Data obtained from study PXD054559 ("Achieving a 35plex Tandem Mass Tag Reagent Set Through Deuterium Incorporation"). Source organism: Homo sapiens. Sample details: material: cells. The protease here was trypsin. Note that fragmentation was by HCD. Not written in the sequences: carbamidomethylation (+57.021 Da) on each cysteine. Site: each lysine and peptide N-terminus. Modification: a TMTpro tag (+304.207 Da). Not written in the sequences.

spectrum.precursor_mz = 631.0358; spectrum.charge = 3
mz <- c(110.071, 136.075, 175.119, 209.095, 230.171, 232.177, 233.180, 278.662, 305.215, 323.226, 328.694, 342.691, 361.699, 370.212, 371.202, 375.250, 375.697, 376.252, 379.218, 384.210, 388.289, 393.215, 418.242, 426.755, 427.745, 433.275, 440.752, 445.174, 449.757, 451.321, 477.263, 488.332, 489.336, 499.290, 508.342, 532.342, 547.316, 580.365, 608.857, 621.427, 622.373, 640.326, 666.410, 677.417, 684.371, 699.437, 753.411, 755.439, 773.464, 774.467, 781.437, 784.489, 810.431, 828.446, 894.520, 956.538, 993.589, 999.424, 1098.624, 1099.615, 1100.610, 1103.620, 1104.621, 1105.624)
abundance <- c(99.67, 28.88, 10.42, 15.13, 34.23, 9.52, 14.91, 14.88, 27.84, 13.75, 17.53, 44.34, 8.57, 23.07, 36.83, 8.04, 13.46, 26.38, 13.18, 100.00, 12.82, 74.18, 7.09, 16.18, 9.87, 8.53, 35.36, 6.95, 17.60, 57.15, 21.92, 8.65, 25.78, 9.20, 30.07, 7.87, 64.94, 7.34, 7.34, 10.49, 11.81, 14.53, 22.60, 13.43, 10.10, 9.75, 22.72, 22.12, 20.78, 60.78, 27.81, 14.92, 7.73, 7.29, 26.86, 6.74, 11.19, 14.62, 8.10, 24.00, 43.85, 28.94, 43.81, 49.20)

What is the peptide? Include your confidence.
GANHTLVLDSQK - 0.98

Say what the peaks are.
384.210 is b5-H2O^2+ | 110.071 is immonium H | 393.215 is b5^2+ | 547.316 is b3 | 451.321 is y1 | 342.691 is b4^2+ | 440.752 is b6-H2O^2+ | 305.215 is whole tag | 781.437 is y4 | 894.520 is y5 | 666.410 is y3 | 449.757 is b6^2+ | 993.589 is y6 | 684.371 is b4 | 499.290 is b7^2+ | 433.275 is b2

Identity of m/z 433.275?
m/z 433.275: b2, the first 2 residues (GA), charge 1+.

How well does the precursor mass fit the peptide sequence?
The theoretical m/z is 631.0346, which gives an error of +1.9 ppm.

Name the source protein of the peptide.
Protein RCC2 (RCC2, Q9P258), residues 338 to 349.

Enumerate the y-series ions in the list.
y1, y3, y4, y5 and y6.